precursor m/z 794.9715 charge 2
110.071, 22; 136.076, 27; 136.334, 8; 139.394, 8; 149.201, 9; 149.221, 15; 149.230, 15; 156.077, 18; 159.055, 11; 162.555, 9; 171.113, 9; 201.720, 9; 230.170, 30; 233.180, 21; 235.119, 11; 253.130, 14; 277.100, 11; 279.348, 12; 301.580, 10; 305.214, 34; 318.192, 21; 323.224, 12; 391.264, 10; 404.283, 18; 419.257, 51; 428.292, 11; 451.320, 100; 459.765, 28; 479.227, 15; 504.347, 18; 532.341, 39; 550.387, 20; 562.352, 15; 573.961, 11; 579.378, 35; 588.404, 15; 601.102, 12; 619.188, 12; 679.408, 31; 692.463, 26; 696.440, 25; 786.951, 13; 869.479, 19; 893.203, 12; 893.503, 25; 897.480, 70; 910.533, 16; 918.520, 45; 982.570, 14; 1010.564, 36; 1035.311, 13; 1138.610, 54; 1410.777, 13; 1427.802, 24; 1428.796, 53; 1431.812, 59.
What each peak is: 305.21 -> intact tag, 391.26 -> a1, 419.26 -> b1, 451.32 -> y1, 479.23 -> internal-LFW[+31.9898], 504.35 -> a2, 532.34 -> b2, 562.35 -> y2-NH3, 579.38 -> y2, 679.41 -> b3, 692.46 -> y3, 869.48 -> a4, 893.50 -> y4-NH3, 897.48 -> b4, 910.53 -> y4, 982.57 -> a5, 1010.56 -> b5
Top candidate: [+304.2071]-NLFW[+31.9898]IQK[+304.2071]
ID confidence: 90%
Mods: a TMTpro tag on the N-terminus, dioxidation on W4 and a TMTpro tag on K7 | Elemental formula: C63[13C]14H119N13[15N]4O18 | Calculated monoisotopic mass: 1587.9270 Da | Matched intensity: 43% | Bond coverage: 6 of 6 | Taxon: Mus musculus

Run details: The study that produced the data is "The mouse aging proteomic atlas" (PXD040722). Sample species: Mus musculus. Proteomic atlas of aging across eight mouse tissues (aorta, brain, heart, kidney, liver, lung, gastrocnemius muscle, abdominal skin) from male mice aged 6, 15, 24 and 30 months, with 4 biological replicates per age. Whole-tissue lysates and, for five tissues, a low-soluble protein-enriched fraction were analysed with TMT16plex labelling, so each multiplexed run combines all ages. Conditions of this sample: strain: C57BL/6J; genotype: wild type; mixed in run: ages 6, 15, 24 and 30 months. Cleaved with trypsin. MS instrument: Orbitrap Fusion Lumos.